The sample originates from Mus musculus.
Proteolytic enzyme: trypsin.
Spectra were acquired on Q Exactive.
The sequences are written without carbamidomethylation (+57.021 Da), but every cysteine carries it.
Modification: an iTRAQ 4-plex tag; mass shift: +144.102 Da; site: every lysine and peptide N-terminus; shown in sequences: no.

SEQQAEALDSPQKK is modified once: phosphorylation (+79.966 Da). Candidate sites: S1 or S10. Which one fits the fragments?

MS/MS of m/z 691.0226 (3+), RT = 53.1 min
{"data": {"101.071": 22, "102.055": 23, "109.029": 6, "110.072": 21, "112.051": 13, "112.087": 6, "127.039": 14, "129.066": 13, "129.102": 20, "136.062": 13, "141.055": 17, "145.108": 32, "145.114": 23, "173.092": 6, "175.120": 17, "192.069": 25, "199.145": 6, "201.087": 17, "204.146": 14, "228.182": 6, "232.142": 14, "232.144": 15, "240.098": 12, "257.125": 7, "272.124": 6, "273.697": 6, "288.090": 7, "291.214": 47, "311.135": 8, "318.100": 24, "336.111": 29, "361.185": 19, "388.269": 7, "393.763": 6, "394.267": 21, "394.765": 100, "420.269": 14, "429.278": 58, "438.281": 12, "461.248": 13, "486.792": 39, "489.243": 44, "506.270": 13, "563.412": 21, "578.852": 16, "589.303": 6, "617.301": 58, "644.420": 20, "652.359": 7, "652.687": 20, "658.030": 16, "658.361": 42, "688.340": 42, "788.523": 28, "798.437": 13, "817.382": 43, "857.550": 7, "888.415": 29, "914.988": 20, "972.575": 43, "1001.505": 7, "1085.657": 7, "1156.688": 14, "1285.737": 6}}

Modification at S10 explains b3 at 489.243, b4 at 617.301 and b6 at 817.382; modification at S1 does not. SEQQAEALDS[Phospho]PQKK, modified at S10.

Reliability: 99%
Assigned peaks:
394.765 → y4 2+
617.301 → b4
429.278 → y5-H3PO4 2+
291.214 → y1
489.243 → b3
972.575 → y6-H3PO4
817.382 → b6
688.340 → b5
658.361 → precursor-H3PO4 3+
486.792 → y6-H3PO4 2+
145.108 → tag ion
888.415 → b7
788.523 → y4
102.055 → imm(E)
101.071 → imm(Q)
563.412 → y2
361.185 → b2
201.087 → internal-AE
578.852 → y8-H3PO4 2+
232.142 → b1
1156.688 → y8-H3PO4
204.146 → a1
461.248 → a3
257.125 → internal-QQ
1001.505 → b8
1085.657 → y7-H3PO4
857.550 → y5-H3PO4
272.124 → internal-AEA
589.303 → a4
1285.737 → y9-H3PO4
273.697 → y2-NH3 2+
173.092 → internal-AE-CO